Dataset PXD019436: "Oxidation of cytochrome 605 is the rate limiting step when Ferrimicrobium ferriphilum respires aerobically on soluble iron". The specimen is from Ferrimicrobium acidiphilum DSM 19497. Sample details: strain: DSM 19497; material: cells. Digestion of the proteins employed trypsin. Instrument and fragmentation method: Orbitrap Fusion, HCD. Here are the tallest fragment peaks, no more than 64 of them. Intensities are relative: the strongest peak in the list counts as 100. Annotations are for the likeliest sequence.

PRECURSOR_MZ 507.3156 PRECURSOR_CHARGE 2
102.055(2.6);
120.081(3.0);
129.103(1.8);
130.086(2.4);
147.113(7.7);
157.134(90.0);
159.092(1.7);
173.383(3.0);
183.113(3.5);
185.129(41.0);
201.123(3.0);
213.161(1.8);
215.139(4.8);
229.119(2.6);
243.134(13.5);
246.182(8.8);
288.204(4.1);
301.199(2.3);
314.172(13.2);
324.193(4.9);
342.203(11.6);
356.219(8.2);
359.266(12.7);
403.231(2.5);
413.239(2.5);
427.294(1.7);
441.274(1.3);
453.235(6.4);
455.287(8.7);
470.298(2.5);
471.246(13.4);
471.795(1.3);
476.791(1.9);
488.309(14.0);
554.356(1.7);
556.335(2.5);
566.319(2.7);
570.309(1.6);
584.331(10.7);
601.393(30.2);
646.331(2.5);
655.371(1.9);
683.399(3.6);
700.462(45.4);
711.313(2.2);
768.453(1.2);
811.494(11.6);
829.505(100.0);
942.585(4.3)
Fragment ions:
m/z 147.113: y1 +K
m/z 246.182: y2 +V
m/z 359.266: y3 +L
m/z 488.309: y4 +E
m/z 601.393: y5 +L
m/z 301.199: y5++
m/z 700.462: y6 +V
m/z 829.505: y7 +E
m/z 942.585: y8 +L
m/z 471.795: y8++
m/z 185.129: b2 +AL
m/z 314.172: b3 +E
m/z 413.239: b4 +V
m/z 655.371: b6 +LE
m/z 768.453: b7 +L
m/z 129.103: y1-H2O
m/z 130.086: y1-NH3
m/z 470.298: y4-H2O
m/z 811.494: y7-H2O
m/z 157.134: a2
m/z 201.123: int EV-CO
m/z 213.161: int VL
m/z 215.139: int LE-CO
m/z 229.119: int EV
m/z 243.134: int LE
m/z 324.193: int LEV-H2O
m/z 342.203: int LEV
m/z 356.219: int LEL
m/z 455.287: int LEVL
m/z 471.246: int EVLE
m/z 102.055: imm. E
Suggested sequence: ALEVLELVK
ID confidence: 0.99
Calculated monoisotopic mass: 1012.6168 Da; Error: -0.2 ppm; Bonds covered: 8 of 8; Protein: Glutathione import ATP-binding protein GsiA (gsiA1, A0A0D8FYT6); Precursor neutral mass: 1012.617 Da; Order not shown by the fragments: none